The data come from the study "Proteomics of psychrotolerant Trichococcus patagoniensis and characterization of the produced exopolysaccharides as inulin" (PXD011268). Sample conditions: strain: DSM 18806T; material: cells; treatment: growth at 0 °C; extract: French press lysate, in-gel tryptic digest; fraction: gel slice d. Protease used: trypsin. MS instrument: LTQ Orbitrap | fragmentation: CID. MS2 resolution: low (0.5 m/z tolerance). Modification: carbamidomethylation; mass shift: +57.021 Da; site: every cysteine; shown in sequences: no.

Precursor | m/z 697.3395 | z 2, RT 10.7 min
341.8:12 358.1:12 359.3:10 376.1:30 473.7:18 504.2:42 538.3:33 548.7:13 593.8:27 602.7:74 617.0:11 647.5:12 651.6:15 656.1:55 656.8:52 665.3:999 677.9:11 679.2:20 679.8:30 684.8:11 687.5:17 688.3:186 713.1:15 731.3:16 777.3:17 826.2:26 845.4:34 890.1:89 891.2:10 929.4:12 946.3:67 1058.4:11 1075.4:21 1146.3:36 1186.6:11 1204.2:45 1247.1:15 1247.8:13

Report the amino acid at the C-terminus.
K (lysine).

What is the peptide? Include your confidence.
(ac)-M(ox)EETNNIKQTK
Probability correct: 99%

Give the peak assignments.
[(376.1, "y(3)"), (504.2, "y(4)"), (538.3, "y(9)++"), (593.8, "y(10)-H2O++"), (602.7, "y(10)++"), (688.3, "precursor-H2O++"), (845.4, "y(7)"), (890.1, "b(7)"), (891.2, "b(7) isotope"), (946.3, "y(8)"), (1075.4, "y(9)"), (1146.3, "b(9)")]